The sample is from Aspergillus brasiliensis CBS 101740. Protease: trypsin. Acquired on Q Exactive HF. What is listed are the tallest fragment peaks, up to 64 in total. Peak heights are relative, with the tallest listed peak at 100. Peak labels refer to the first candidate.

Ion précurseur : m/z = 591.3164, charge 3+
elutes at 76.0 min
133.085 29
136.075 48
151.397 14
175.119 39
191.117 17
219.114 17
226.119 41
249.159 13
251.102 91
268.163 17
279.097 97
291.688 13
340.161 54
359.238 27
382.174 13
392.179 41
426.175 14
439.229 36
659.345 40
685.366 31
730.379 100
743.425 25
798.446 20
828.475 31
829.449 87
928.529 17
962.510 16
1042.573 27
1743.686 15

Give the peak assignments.
| m/z | ion |
|---|---|
| 175.119 | y1 |
| 359.238 | y3 |
| 659.345 | y6 |
| 829.449 | y8 |
| 928.529 | y9 |
| 279.097 | b2 |
| 392.179 | b3 |
| 730.379 | b6 |
| 1042.573 | b9 |
| 251.102 | a2 |
| 226.119 | int PQ |
| 340.161 | int PQN |
| 439.229 | int PQNV |
| 136.075 | immonium Y |

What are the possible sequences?
#1 DYLLPQNVVANADLAR, probability 99%